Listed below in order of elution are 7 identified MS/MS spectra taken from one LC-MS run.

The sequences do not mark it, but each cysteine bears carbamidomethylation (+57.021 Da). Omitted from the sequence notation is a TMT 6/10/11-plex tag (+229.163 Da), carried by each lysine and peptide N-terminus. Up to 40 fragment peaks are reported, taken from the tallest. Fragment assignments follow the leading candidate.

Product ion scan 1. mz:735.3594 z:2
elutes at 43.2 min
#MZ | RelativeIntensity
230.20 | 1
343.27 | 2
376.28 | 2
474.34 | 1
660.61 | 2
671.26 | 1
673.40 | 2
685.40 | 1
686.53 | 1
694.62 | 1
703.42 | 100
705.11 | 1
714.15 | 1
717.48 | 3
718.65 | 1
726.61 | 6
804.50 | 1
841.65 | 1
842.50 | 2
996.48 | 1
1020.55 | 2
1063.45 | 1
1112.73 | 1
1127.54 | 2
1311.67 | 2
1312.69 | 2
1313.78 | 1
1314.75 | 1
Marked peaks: 343.27 b1, 474.34 b2, 673.40 b4, 726.61 prec-H2O²⁺, 804.50 b5, 1020.55 b7, 1127.54 y9
Peptide call: IMAQMSEM[+15.9949]QR 90%
Molecular formula: C56[13C]4H105N16[15N]O19S3

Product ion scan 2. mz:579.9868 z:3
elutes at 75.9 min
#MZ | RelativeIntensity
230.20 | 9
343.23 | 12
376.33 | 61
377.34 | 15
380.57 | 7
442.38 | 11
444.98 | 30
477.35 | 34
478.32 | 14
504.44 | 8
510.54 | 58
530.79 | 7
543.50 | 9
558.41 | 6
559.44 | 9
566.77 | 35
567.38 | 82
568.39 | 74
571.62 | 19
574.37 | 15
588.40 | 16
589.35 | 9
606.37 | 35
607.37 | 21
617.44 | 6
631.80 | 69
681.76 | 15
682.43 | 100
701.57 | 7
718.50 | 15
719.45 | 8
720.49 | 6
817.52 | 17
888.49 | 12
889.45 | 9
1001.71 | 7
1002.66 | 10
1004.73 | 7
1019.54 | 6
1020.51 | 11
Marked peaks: 376.33 y1, 377.34 y1+i, 380.57 b7²⁺, 444.98 b8²⁺, 477.35 y2, 478.32 y2+i, 510.54 b9²⁺, 566.77 b10²⁺, 574.37 prec-H2O³⁺, 588.40 y3-H2O, 606.37 y3, 617.44 b5, 631.80 b11²⁺, 681.76 b12²⁺, 701.57 y4-H2O, 888.49 b8, 889.45 b8+i, 1001.71 b9-H2O, 1019.54 b9
Peptide call: ATGASAAEMIETK 99%
Molecular formula: C68[13C]8H130N16[15N]2O25S

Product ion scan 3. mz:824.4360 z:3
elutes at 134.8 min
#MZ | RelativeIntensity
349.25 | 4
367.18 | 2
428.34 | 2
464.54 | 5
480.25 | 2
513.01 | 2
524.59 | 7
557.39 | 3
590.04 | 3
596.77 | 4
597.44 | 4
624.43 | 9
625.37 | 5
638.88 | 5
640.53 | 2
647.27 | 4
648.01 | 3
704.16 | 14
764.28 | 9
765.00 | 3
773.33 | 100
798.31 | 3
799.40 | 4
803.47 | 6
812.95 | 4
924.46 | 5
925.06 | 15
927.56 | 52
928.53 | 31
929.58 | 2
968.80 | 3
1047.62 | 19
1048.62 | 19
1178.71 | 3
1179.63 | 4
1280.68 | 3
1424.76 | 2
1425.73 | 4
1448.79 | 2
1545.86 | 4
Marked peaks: 428.34 b2, 524.59 y9²⁺, 557.39 b3, 590.04 y10²⁺, 624.43 y5, 625.37 y5+i, 640.53 y11²⁺, 704.16 b11-H2O²⁺, 764.28 y14-H2O²⁺ or y14-NH3²⁺, 773.33 y14²⁺, 799.40 b5, 924.46 b15²⁺, 927.56 b6, 928.53 b6+i, 1047.62 y9, 1178.71 y10, 1424.76 b11
Peptide call: VVENQQPPATMPLNVSFTNR 90%
Molecular formula: C105[13C]4H176N29[15N]O33S

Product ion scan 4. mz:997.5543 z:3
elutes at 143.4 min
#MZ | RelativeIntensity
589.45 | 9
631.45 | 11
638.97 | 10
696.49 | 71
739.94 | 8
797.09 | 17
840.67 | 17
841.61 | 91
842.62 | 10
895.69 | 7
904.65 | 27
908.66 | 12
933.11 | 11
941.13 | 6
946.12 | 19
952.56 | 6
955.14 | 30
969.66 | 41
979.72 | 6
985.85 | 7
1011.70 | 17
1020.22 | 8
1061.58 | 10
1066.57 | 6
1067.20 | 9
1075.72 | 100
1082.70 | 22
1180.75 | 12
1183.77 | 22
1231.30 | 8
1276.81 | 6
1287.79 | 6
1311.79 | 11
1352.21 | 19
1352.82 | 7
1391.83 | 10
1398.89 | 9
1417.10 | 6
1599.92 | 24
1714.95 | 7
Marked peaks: 589.45 b10²⁺, 631.45 y5, 638.97 b11²⁺, 696.49 b12²⁺, 739.94 b13²⁺, 797.09 b14²⁺, 840.67 b15²⁺, 841.61 y7, 842.62 y7+i, 895.69 b16-H2O²⁺, 904.65 b16²⁺, 908.66 b7, 946.12 b17-H2O²⁺, 952.56 y8-NH3, 955.14 b17²⁺, 969.66 y8, 1011.70 b18²⁺, 1066.57 b19-H2O²⁺, 1075.72 b19²⁺, 1082.70 y9, 1180.75 b21²⁺, 1183.77 y10, 1231.30 b22²⁺, 1276.81 b11, 1287.79 b23²⁺, 1311.79 y11, 1352.21 b24²⁺, 1391.83 b12, 1398.89 y12, 1599.92 y14, 1714.95 y15
Peptide call: GRPPSIAPTAVDSNSQTLQPITLELR 99%
Molecular formula: C127[13C]4H221N36[15N]O42

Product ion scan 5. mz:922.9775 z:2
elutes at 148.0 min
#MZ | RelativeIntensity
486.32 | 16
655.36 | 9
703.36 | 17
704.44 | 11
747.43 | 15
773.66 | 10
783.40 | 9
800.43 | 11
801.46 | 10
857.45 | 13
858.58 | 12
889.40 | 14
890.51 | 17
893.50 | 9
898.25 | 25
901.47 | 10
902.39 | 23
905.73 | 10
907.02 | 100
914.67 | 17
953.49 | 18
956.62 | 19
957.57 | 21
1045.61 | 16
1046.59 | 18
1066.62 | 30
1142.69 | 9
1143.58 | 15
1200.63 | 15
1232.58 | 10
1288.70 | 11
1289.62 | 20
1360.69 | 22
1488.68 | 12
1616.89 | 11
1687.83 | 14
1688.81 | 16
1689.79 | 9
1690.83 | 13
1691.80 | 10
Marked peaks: 486.32 b3, 703.36 y6, 783.40 b6-NH3, 800.43 b6, 857.45 b7, 889.40 y7, 956.62 b8, 1045.61 y9, 1142.69 b9, 1288.70 y11
Peptide call: GAQAGWGVWGPSWTR 90%
Molecular formula: C83[13C]4H122N23[15N]O21

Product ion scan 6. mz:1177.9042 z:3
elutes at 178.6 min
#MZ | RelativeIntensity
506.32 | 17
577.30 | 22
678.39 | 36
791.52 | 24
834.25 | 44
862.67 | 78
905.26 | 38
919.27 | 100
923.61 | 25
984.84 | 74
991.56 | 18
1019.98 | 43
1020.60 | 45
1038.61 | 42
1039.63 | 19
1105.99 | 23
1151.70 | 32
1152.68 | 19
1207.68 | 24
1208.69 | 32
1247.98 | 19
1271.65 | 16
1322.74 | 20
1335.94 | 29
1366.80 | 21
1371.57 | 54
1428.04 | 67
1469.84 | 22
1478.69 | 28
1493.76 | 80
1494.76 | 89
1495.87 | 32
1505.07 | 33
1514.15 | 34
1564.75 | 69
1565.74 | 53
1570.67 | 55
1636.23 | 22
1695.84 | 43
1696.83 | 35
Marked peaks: 506.32 y4, 577.30 y5, 678.39 y6, 791.52 y7, 834.25 b14²⁺, 862.67 y8 or b15²⁺, 905.26 y17²⁺, 919.27 b16²⁺, 923.61 b6, 984.84 b17²⁺, 991.56 y9, 1038.61 b7, 1039.63 b7+i, 1105.99 b20²⁺, 1151.70 b8, 1152.68 b8+i, 1207.68 y11, 1208.69 b9, 1247.98 y25²⁺, 1322.74 y12, 1335.94 b24²⁺, 1366.80 b11, 1371.57 b25²⁺, 1428.04 b26²⁺, 1478.69 b27²⁺, 1493.76 y14, 1494.76 b12, 1495.87 b12+i, 1514.15 b28²⁺, 1564.75 y15, 1565.74 y15+i, 1570.67 b29²⁺, 1636.23 b30²⁺, 1695.84 y16, 1696.83 y16+i
Peptide call: LHSQEVDLGSAQGDGLMAGNDSEEALTALMSR 99%
Molecular formula: C142[13C]4H240N41[15N]O55S2

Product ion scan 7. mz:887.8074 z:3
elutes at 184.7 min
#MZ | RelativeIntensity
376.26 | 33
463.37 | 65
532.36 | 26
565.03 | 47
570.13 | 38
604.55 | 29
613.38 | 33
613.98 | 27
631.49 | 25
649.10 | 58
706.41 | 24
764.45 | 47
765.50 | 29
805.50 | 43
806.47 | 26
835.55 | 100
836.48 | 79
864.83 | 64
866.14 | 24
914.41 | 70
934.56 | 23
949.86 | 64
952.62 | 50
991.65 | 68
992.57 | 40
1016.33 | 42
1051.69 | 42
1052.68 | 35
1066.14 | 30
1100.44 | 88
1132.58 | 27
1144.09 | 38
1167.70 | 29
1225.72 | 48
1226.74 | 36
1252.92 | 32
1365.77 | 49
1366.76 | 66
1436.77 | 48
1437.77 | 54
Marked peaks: 376.26 y1, 463.37 y2, 604.55 y9-H2O²⁺, 613.38 y9²⁺, 649.10 y10²⁺, 706.41 b4 or y11²⁺, 764.45 y4, 765.50 y4+i, 805.50 b5, 806.47 b5+i, 835.55 y5, 864.83 b14²⁺, 914.41 b15²⁺, 934.56 y6, 949.86 b16²⁺, 952.62 b6, 991.65 y7, 992.57 y7+i, 1051.69 b7, 1052.68 b7+i, 1100.44 b18²⁺, 1225.72 y9, 1226.74 y9+i, 1365.77 b10, 1436.77 b11, 1437.77 b11+i
Peptide call: VTFEVFVQADAPHGVAWDSK 99%
Molecular formula: C118[13C]8H187N27[15N]2O34

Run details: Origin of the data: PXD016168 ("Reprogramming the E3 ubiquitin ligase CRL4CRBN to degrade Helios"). The sample was taken from Homo sapiens. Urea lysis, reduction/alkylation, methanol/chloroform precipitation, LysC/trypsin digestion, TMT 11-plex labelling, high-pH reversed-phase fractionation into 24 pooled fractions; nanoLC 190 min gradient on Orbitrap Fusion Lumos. Experimental condition: run type: fraction series; strain: Jurkat; material: cells; health: T-cell acute lymphoblastic leukemia cell line; time: 4 hours; tmt channels: vehicle (DMSO) x3, ALV1 1 µM, ALV2 1 µM; fraction: 9. Peptides were generated by digestion with trypsin. Fragmentation was carried out by CID, with Orbitrap Fusion Lumos as the instrument. MS2 resolution: low (0.5 m/z tolerance).